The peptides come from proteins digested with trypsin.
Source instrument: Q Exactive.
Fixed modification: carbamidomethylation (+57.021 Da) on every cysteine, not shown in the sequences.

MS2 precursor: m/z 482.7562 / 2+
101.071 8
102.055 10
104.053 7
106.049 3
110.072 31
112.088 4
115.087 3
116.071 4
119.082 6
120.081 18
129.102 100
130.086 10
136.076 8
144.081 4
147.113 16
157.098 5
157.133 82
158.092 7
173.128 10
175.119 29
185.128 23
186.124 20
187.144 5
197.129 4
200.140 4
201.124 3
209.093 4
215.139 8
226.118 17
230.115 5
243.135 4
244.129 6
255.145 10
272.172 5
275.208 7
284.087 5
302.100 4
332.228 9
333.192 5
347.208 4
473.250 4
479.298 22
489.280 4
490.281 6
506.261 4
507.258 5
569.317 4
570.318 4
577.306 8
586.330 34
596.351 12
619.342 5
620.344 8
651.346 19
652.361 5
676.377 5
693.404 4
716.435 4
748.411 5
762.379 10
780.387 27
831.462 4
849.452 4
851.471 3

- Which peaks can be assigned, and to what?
  102.055 (imm. E); 120.081 (imm. F); 129.102 (y1-H2O); 130.086 (y1-NH3); 147.113 (y1); 157.133 (a2); 185.128 (b2); 275.208 (y2); 284.087 (internal EGD-H2O); 302.100 (internal EGD); 332.228 (y3); 333.192 (internal FGK); 479.298 (y4); 651.346 (y6); 762.379 (y7-H2O); 780.387 (y7)

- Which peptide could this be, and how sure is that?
    ALEGDFGKK [0.99]

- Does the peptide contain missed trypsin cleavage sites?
  The missed-cleavage count is 1, with no cut after K8.

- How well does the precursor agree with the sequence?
  Taking 482.7585 as the calculated m/z, the error equals -4.9 ppm.

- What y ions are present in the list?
  y1, y2, y3, y4, y6 and y7.